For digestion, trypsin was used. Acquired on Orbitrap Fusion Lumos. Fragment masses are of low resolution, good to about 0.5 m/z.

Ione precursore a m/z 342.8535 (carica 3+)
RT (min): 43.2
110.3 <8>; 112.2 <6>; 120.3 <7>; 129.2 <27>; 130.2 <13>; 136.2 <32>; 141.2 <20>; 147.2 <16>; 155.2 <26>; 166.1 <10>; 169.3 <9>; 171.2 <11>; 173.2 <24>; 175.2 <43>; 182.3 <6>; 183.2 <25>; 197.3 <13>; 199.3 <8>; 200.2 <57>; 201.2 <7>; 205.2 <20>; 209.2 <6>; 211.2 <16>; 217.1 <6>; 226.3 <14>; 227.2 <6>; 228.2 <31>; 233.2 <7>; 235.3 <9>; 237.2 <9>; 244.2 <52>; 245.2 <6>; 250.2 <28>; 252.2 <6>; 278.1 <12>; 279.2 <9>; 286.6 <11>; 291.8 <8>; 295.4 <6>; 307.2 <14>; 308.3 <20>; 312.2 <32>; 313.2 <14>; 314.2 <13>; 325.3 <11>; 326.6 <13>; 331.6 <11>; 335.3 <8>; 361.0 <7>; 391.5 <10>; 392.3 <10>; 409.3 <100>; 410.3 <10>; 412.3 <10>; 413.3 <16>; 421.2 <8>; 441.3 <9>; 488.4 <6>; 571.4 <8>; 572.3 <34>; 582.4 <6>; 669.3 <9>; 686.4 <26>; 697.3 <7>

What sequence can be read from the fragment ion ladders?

A neutral mass of 1025.539 Da follows from the precursor at m/z 342.8535 with charge 3+.

Series: y; read from: C-terminus; start: water plus a proton (19.018):
y1 175.2: +156.2 = R
y2 312.2: +137.0 = H
y3 409.3: +97.1 = P
y4 572.3: +163.0 = Y
y5 686.4: +114.1 = N
Beyond the last y ion, up to the whole peptide (MH+): 340.1 = a gap of unknown composition

That gives [gap 340.1]NYPHR; these steps do not settle the rest.

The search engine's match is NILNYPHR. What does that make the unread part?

340.1: NIL, 340.211 by calculation
Calculated mass 1025.541 Da; observed 1025.539 Da.

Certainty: 99%
Peaks accounted for: 409.3 y3, 200.2 a2, 175.2 y1, 572.3 y4, 136.2 immonium Y, 312.2 y2, 228.2 b2 or b4(2+), 686.4 y5, 205.2 y3(2+), 286.6 y4(2+), 410.3 y3 M+1, 669.3 y5-NH3, 110.3 immonium H